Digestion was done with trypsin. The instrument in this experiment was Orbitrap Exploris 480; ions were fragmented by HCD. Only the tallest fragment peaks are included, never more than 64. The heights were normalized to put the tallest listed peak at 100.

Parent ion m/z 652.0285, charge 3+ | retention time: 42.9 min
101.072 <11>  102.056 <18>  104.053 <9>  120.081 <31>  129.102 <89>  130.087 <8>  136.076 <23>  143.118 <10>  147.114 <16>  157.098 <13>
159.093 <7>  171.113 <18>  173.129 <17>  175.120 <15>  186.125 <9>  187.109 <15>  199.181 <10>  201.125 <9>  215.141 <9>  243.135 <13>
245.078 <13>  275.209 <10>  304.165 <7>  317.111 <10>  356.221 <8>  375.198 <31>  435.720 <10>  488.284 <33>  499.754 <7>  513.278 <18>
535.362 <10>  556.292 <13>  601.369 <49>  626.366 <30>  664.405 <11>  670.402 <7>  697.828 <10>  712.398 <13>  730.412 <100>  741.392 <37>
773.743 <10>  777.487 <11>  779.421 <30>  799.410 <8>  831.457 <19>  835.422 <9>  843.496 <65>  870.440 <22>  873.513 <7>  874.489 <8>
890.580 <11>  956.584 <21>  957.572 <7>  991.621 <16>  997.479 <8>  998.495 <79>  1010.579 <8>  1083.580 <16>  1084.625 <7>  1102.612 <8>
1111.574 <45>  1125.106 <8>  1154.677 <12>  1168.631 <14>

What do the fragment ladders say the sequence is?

The precursor's neutral mass is 1953.064 Da, given m/z 652.0285 and charge 3+.

In the y series, reading runs from the C-terminus and begins at water plus a proton (19.018):
y1 175.120: +156.102 = R
y2 304.165: +129.045 = E
y3 375.198: +71.033 = A
y4 488.284: +113.086 = L/I
y5 601.369: +113.085 = L/I
y6 730.412: +129.043 = E
y7 843.496: +113.084 = L/I
y8 956.584: +113.088 = L/I
y9 1084.625: +128.041 = Q
Remaining mass between the last y ion and MH+: 869.45 = unidentified residues

b ions in order from the N-terminus, measured from a proton (1.007):
b(n) 513.278: +512.271 = unidentified residues
b(n) 626.366: +113.088 = L/I
b(n) 741.392: +115.026 = D
b(n) 870.440: +129.048 = E
b(n) 998.495: +128.055 = Q
b(n) 1111.574: +113.079 = L/I

What the steps support is <gap 512.271>LDEQLLELLAER; they leave the rest open. L = Leu or Ile.

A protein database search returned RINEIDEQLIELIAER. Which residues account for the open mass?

RINE accounts for the 512.271 gap (calc. 512.271).
Peptide mass: 1953.053 Da (calculated).

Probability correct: 0.99
Fragment assignments:
730.412 y6
998.495 b8
843.496 y7
601.369 y5
1111.574 b9
741.392 b6
488.284 y4
375.198 y3
626.366 b5
870.440 b7
956.584 y8
102.056 imm(E)
513.278 b4
1083.580 a9
175.120 y1
556.292 b9^2
243.135 internal EI
245.078 internal DE
712.398 y6-18
101.072 imm(Q)
435.720 b7^2
215.141 internal EI-28
356.221 internal LIE
1084.625 y9
304.165 y2
499.754 b8^2